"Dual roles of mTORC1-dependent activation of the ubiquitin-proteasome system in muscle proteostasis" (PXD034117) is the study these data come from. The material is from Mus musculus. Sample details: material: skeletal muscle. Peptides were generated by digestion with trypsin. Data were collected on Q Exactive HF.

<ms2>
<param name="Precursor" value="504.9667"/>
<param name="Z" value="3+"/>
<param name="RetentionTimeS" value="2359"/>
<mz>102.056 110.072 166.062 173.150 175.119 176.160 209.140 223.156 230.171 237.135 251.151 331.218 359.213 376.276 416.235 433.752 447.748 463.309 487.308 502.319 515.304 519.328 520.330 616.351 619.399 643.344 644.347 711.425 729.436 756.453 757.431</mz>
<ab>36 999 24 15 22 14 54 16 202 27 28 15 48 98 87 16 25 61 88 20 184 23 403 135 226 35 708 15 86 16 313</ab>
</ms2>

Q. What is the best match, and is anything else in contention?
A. [+229.1629]-EGVELHVGSK[+229.1629] - very strong, 99%

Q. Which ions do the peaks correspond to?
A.
- 376.276: y1
- 463.309: y2
- 520.330: y3
- 619.399: y4
- 756.453: y5
- 359.213: b1
- 416.235: b2
- 515.304: b3
- 644.347: b4
- 757.431: b5
- 447.748: b6(2+)
- 223.156: y2-H2O(2+)
- 502.319: y3-H2O
- 331.218: a1
- 487.308: a3
- 616.351: a4
- 729.436: a5
- 209.140: int. HV-CO
- 237.135: int. HV
- 251.151: int. LH
- 102.056: imm E
- 110.072: imm H
- 230.171: tag ion

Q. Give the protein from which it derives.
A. Obscurin (Obscn, A2AAJ9), residues 5050 to 5059.

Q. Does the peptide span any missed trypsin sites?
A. No site was missed.

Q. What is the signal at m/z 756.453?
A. The signal at m/z 756.453 is annotated y5: the last 5 residues (HVGSK), charge 1+.